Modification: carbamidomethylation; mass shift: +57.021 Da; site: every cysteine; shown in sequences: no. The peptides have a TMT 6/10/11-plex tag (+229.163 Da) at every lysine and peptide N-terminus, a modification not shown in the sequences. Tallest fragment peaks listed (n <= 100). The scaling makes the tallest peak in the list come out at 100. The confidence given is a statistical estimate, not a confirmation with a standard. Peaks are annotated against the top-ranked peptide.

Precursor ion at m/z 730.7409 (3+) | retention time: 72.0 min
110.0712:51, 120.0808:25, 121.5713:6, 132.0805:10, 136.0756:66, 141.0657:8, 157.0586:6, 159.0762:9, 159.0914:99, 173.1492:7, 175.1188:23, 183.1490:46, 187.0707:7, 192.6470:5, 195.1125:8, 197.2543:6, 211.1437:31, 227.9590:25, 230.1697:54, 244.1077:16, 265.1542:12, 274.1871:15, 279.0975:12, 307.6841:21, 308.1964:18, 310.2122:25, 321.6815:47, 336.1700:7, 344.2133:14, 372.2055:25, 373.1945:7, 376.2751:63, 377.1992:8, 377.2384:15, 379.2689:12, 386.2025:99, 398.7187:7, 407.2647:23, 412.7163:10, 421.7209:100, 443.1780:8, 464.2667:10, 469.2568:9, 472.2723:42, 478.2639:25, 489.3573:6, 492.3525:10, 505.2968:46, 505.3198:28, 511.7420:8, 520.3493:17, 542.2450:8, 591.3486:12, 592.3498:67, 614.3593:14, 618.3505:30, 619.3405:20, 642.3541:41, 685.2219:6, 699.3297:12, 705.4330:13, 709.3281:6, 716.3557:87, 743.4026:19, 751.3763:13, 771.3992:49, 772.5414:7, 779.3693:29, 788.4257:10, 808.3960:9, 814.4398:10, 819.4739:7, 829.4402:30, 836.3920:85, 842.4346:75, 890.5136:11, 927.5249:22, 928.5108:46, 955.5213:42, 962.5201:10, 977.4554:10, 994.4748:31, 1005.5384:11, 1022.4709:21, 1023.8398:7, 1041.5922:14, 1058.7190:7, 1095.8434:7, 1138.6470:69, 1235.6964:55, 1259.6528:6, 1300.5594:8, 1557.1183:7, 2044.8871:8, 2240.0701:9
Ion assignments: y1+ +R 175.1188, y2+ +V 274.1871, y6+ 716.3557, y7+ +L 829.4402, y8+ +V 928.5108, y9+ +I 1041.5922, y10+ +P 1138.6470, y11+ +P 1235.6964, y11++ 618.3505, b1+ +F 377.2384, b2+ +Q 505.2968, b3+ +H 642.3541, b3++ 321.6815, b4+ +E 771.3992, b4++ 386.2025, b5+ +A 842.4346, b5++ 421.7209, b6+ +L 955.5213, b6++ 478.2639, y6-NH3+ 699.3297, b4-H2O++ 377.1992, b5-H2O++ 412.7163, b6-H2O++ 469.2568, a3+ 614.3593, a4+ 743.4026, a5+ 814.4398, a6+ 927.5249, internal LP-CO 183.1490, internal PP 195.1125, internal LP 211.1437, internal LPP 308.1964, internal PIV 310.2122, internal PPIV 407.2647, internal PSEE 443.1780, internal PPIVL 520.3493, internal PSEEV 542.2450, imm. H 110.0712, imm. F 120.0808, tag ion 230.1697
Match: FQHEALPPIVLPSEEVR
Estimated probability: 99%
Other candidates: none found
Modified residues: only the fixed ones | Precursor mass error: -1.8 ppm | Bonds covered: 13 of 16 | Protein match: Bifunctional lysine-specific demethylase and histidyl-hydroxylase NO66 (NO66, Q7K4H4) | Stretches of unproven order: P12-E15

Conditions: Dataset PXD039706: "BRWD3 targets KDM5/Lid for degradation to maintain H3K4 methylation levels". Sample from Drosophila melanogaster. Protein digestion was performed with trypsin. How were the spectra acquired? On Orbitrap Fusion, using HCD.